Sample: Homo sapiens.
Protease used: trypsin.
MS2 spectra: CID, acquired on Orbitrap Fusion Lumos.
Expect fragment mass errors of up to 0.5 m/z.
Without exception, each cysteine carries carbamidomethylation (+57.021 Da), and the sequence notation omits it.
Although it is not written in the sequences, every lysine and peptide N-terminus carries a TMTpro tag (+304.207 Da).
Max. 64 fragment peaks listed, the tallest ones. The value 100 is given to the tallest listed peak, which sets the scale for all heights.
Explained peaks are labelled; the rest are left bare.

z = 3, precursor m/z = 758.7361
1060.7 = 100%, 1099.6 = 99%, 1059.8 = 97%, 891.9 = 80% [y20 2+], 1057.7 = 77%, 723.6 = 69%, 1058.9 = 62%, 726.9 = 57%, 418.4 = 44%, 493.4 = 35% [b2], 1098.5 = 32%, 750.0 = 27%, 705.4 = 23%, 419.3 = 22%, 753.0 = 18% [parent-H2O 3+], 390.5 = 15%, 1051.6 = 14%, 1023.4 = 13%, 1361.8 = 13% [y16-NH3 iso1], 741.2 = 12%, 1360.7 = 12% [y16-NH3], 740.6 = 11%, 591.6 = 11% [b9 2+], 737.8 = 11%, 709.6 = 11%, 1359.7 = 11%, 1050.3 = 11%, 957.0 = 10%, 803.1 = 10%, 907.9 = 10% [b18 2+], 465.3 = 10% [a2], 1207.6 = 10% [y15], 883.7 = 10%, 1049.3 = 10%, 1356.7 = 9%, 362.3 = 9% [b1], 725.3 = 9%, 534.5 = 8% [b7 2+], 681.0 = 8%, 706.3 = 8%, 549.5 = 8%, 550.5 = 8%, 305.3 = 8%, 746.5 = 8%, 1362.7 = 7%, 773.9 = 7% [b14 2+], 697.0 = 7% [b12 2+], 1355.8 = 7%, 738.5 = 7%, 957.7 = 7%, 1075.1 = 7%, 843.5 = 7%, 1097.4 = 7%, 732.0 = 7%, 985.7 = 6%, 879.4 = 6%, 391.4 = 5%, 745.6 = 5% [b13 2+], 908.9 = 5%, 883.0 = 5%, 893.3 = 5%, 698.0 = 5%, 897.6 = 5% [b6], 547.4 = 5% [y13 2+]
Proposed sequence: GMPPPLR(+14.02)GGPGGPGGPGGPMGR
Reliability: 85%
Modified residues: methylation on R7 | Chemical formula: C92[13C]7H161N29[15N]2O26S2 | Error: +0.8 ppm | Species: Homo sapiens | Measured neutral mass: 2273.186 Da | Residues the ladder does not order: P3-L6, P10-G12, G15-G18, P19-R22